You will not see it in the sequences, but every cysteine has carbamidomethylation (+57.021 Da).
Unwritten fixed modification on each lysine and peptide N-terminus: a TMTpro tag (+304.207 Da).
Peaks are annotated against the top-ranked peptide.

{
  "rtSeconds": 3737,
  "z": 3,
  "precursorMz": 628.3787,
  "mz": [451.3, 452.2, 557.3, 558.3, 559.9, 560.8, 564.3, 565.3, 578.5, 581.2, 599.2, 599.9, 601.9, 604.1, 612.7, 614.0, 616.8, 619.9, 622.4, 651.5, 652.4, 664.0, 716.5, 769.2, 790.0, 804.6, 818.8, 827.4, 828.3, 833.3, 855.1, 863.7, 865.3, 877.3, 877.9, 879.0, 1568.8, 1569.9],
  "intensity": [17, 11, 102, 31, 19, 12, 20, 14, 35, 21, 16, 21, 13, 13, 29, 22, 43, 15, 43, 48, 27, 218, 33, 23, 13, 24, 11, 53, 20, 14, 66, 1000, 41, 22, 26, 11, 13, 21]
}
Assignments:
- y5, 557.3
- y8++ +LKE, 616.8
- y10++ +EA, 716.5
- b2 +FE, 581.2
- b6++, 664.0
- b8++ +PL, 769.2
- b9++ +A, 804.6
- b10++ +T, 855.1
- p-H2O+++, 622.4
- y5 isotope, 558.3
Match: FEALKEPLATR (99%)
Chemical formula: C74[13C]14H145N17[15N]4O23; Error: -1.6 ppm; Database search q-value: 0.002; Source protein: Spectrin alpha chain, erythrocytic 1 (SPTA1, P02549); Protein positions: 775-785; Taxon: Homo sapiens; Measured neutral mass: 1882.114 Da; Stretches of unproven order: L4-E6, P7-L8

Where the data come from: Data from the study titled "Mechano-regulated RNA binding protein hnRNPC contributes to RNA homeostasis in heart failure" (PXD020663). The sample material stems from Homo sapiens. Digestion enzyme: trypsin. MS/MS on Orbitrap Fusion Lumos, fragmentation by CID. Low-resolution MS/MS; allow 0.5 m/z on fragment masses.